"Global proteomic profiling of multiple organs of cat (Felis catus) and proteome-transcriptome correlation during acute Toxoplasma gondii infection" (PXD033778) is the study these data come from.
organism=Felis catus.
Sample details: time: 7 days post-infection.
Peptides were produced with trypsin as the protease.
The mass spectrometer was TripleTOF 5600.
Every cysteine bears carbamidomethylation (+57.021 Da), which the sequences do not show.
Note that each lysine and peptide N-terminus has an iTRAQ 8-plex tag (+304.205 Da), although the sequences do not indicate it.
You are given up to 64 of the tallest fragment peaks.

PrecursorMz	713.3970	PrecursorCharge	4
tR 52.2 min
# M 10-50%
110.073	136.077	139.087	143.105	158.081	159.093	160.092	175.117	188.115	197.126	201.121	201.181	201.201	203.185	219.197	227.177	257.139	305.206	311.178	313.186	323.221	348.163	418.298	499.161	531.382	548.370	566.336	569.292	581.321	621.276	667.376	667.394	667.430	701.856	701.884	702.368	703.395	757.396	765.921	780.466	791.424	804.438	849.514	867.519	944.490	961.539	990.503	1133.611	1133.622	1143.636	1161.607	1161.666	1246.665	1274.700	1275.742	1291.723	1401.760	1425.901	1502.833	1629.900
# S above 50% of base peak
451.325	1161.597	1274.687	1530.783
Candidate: LREEEAELQQVLQLSLTDK (0.90)
PTMs: only the fixed ones | Elemental formula: C110[13C]14H212N32[15N]2O41 | Calculated mass: 2849.5960 Da | Intensity explained: 35% | From protein: Ankyrin repeat domain-containing protein (ANKRD13A, A0ABI7ZR97) | Species: Felis catus | Observed mass: 2849.559 Da
Matched peaks:
- y1, 451.325
- y2, 566.336
- y3, 667.394
- y4, 780.466
- y5, 867.519
- b1, 418.298
- b5, 961.539
- b7, 1161.607
- b8, 1274.687
- b9^2, 701.884
- b10, 1530.783
- b10^2, 765.921
- b11, 1629.900
- y5-H2O, 849.514
- b5-NH3, 944.490
- b10-NH3^2, 757.396
- a7, 1133.611